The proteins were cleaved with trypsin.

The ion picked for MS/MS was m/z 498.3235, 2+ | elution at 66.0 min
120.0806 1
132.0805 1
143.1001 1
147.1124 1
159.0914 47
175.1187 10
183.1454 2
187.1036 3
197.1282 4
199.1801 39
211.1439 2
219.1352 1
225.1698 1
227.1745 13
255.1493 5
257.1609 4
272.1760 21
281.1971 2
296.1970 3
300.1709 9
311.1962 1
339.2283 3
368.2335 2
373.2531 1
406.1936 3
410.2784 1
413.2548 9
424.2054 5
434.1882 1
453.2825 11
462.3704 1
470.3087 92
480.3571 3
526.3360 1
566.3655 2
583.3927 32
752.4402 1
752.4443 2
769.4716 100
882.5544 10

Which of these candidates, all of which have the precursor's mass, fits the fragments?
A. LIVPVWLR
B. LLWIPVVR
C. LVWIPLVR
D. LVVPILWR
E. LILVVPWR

LLWIPVVR, option B. The b and y ions that match come to 4 for A, 9 for B, 2 for C, 2 for D and 4 for E.

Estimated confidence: high, 99%
Labelled peaks: Imm-W (159.0914); y1 (175.1187); internal-PV (197.1282); a2 (199.1801); internal-IP (211.1439); b2 (227.1745); y2-NH3 (257.1609); internal-LW-CO (272.1760); internal-PVV (296.1970); internal-LW (300.1709); y3 (373.2531); b3 (413.2548); y4-NH3 (453.2825); y4 (470.3087); b4 (526.3360); y5-NH3 (566.3655); y5 (583.3927); y6-NH3 (752.4443); y6 (769.4716); y7 (882.5544)